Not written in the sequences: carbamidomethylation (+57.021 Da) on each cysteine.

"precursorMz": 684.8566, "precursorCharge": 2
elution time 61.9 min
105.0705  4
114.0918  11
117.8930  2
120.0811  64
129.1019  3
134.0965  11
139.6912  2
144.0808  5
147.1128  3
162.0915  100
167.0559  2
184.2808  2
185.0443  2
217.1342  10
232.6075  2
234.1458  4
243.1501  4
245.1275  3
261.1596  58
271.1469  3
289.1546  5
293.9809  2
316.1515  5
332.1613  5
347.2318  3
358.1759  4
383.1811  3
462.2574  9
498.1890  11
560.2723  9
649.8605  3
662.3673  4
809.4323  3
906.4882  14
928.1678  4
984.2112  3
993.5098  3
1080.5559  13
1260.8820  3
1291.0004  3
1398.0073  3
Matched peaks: y1 147.1128 | y2 234.1458 | y3 347.2318 | y4 462.2574 | y6 662.3673 | y7 809.4323 | y8 906.4882 | y9 993.5098 | y10 1080.5559 | b2 289.1546 | b5 560.2723 | y1-H2O 129.1019 | b2-H2O 271.1469 | b3-H2O 358.1759 | a1 162.0915 | a2 261.1596 | int. PF-CO 217.1342 | int. PF 245.1275 | int. SLD 316.1515 | int. SPF 332.1613 | immonium F 120.0811
Rank 1: [Acetyl]-FVSSPFSLDLSK - 0.99
Modified residues: acetylation on the N-terminus
Molecular formula: C64H97N13O20
Precursor error: +1.0 ppm
Matched intensity: 79%
Bond coverage: 9 of 11
Precursor neutral mass: 1367.699 Da
Stretches of unproven order: F1-V2, S7-L8

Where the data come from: Sample organism: Homo sapiens. Experimental condition: health: Merkel cell carcinoma; material: extracellular vesicles (exosomes) from cell culture; strain: MCC26. The spectra were recorded with HCD fragmentation.